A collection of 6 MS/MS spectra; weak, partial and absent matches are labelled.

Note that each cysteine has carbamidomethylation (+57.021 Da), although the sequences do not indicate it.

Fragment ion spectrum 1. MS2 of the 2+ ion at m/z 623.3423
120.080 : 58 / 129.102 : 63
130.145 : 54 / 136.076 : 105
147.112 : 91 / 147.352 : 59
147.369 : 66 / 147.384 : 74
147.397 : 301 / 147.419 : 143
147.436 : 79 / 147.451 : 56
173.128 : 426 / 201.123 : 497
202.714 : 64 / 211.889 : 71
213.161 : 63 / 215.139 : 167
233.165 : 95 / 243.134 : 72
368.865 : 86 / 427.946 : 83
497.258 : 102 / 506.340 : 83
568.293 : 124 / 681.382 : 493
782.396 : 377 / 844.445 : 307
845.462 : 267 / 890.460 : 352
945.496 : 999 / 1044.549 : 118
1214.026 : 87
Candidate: SLVTYLAANHR with an M+1 precursor
Probability correct: 0.99
Backbone bonds with an ion: 6 of 10; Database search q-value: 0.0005; Protein: EIF-2-alpha kinase activator GCN1 (LOC113504678, A0A7E5WRW0); Position in protein: 71-81; Precursor neutral mass: 1244.670 Da (M+1 peak)
Labelled peaks:
y8 945.496
b2 201.123
y6 681.382
a2 173.128
y7 844.445
y5 568.293
y9 1044.549
Y immonium 136.076
y4 497.258
internal LV 213.161

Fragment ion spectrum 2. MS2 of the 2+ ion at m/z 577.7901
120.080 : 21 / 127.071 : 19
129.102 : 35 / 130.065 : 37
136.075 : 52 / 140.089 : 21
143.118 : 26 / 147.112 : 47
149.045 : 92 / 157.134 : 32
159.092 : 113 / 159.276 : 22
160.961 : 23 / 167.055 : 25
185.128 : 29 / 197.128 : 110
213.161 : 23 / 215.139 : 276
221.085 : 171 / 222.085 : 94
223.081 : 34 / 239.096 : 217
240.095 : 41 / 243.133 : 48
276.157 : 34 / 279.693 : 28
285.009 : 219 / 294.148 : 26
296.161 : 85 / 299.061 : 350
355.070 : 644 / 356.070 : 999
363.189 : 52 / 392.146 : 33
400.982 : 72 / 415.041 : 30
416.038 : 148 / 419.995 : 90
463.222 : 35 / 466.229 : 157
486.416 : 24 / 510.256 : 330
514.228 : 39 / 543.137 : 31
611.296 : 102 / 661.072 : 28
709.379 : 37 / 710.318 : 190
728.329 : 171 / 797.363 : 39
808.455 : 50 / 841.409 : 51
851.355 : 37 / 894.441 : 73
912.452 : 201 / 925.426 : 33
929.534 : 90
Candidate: EIALW[+31.9898]FSEK
Probability correct: 0.90
Backbone bonds with an ion: 7 of 8; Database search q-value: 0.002; Protein: Nucleoside diphosphate kinase (LOC113492544, A0A7E5VC21); Position in protein: 153-161; Precursor neutral mass: 1153.566 Da
Labelled peaks:
y4 510.256
a2 215.139
y7 912.452
y5-H2O 710.318
y5 728.329
W immonium 159.092
b3-H2O 296.161
y7-H2O 894.441
y3 363.189
y6 841.409
b2 243.133
y1 147.112
y1-H2O 129.102
y2 276.157
F immonium 120.080

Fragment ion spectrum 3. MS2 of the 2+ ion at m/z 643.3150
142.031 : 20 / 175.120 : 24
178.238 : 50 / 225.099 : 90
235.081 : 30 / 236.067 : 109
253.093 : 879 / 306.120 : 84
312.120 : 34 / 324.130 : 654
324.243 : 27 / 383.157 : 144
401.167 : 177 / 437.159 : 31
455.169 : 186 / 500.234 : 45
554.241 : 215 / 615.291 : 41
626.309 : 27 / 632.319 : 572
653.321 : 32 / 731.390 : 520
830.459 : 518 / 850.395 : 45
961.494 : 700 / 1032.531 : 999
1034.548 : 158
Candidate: DHAMVVPLCSR with an M+1 precursor
Probability correct: 0.99
Backbone bonds with an ion: 6 of 10; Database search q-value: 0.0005; Protein: Valine--tRNA ligase (LOC113491923, A0A7E5V9I1); Position in protein: 440-450; Precursor neutral mass: 1284.615 Da (M+1 peak)
Labelled peaks:
y9 1032.531
b2 253.093
y8 961.494
b3 324.130
y5 632.319
y6 731.390
y7 830.459
b5 554.241
b4 455.169
a2 225.099
b3-H2O 306.120
y5-NH3 615.291
b4-H2O 437.159
b2-H2O 235.081
y1 175.120

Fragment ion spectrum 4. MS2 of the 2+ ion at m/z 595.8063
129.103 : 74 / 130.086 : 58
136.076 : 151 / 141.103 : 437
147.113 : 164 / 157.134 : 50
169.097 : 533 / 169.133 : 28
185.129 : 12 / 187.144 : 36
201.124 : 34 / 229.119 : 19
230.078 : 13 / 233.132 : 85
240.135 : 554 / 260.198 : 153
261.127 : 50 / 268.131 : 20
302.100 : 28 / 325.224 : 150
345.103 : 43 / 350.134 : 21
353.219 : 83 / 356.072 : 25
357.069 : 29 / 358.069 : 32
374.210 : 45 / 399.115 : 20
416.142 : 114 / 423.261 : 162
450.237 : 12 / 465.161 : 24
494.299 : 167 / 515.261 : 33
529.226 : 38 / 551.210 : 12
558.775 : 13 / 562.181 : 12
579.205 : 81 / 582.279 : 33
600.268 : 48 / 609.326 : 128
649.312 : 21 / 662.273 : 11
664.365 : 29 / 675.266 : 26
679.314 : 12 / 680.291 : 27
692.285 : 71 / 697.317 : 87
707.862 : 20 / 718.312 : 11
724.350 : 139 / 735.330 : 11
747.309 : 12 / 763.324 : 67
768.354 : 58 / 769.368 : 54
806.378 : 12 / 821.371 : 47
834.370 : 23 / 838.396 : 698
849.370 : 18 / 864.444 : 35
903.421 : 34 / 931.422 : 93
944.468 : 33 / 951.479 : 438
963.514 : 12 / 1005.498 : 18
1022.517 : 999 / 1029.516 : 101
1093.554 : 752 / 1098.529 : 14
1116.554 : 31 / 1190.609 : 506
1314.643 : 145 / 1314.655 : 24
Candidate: PAAINDDAYLK
Probability correct: 0.99
Backbone bonds with an ion: 10 of 10; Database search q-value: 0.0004; Precursor neutral mass: 1189.598 Da; Cleavage: one end was not made by the enzyme
Labelled peaks:
y9 1022.517
y10 1093.554
y7 838.396
b3 240.135
b2 169.097
precursor 1190.609
y8 951.479
a2 141.103
y4 494.299
y1 147.113
y3 423.261
y2 260.198
Y immonium 136.076
a4 325.224
y6 724.350
y5 609.326
internal NDDA 416.142
b9 931.422
b7 697.317
b4 353.219
y1-H2O 129.103
b8 768.354
y1-NH3 130.086
internal AI-CO 157.134
y7-NH3 821.371
internal NDD 345.103
a9 903.421
internal DDA 302.100
b7-NH3 680.291
internal DDAY 465.161
internal DAY 350.134
y9-NH3 1005.498
internal ND 230.078
internal AI 185.129
b5-NH3 450.237

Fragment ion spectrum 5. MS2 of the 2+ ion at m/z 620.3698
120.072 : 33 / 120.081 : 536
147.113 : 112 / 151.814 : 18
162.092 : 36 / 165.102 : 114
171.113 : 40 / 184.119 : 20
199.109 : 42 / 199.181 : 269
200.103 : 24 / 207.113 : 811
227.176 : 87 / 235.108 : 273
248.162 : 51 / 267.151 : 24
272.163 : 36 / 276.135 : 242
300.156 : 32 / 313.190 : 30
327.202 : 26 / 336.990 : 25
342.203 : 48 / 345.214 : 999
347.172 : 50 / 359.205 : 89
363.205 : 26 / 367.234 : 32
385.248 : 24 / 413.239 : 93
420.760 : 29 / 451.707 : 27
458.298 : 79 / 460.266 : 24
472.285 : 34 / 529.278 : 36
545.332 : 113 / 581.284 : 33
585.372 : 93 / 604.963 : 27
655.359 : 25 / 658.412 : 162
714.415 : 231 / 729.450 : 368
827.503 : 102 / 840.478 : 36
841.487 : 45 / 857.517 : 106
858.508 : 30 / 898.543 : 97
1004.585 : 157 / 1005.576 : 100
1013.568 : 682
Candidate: LIN[+0.9840]AIELISPR
Probability correct: 0.99
Backbone bonds with an ion: 7 of 10; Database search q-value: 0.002; Protein: Methionine--tRNA ligase, cytoplasmic (LOC113507470, A0A7E5X122); Position in protein: 421-431; Precursor neutral mass: 1238.725 Da
Labelled peaks:
y9 1013.568
a2 199.181
y6 714.415
y7 827.503
y8 898.543
y5 585.372
b4 413.239
y3 359.205
b2 227.176
b3 342.203
y4 472.285
internal IN[+0.9840]A 300.156
b6 655.359
a4 385.248

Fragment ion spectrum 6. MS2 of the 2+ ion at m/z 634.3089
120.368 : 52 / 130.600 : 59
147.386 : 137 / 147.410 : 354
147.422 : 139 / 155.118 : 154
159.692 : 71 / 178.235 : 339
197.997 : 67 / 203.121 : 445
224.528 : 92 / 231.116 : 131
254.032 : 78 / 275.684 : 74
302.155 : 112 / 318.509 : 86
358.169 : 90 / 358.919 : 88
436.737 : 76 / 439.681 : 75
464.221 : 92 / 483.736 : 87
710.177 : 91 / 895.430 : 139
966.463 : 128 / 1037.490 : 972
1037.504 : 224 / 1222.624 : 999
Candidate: VMAAGEHTIN[-17.0265]NK
Probability correct: 0.20
Could also be: VMAAGEHTINN[-17.0265]K [0.20]
Positional isomers that this scan does not fully resolve.
Precursor neutral mass: 1266.603 Da
Labelled peaks (top candidate):
a2 203.121
y10 1037.504
y8 895.430
b2 231.116
y9 966.463
b3 302.155
y3 358.169
y9^2 483.736

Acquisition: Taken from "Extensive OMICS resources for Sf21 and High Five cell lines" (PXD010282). Species in the dataset: Spodoptera frugiperda and Trichoplusia ni. Proteins were cut into peptides with trypsin. Processing: isotope clusters collapsed and converted to charge 1; other peaks left as measured.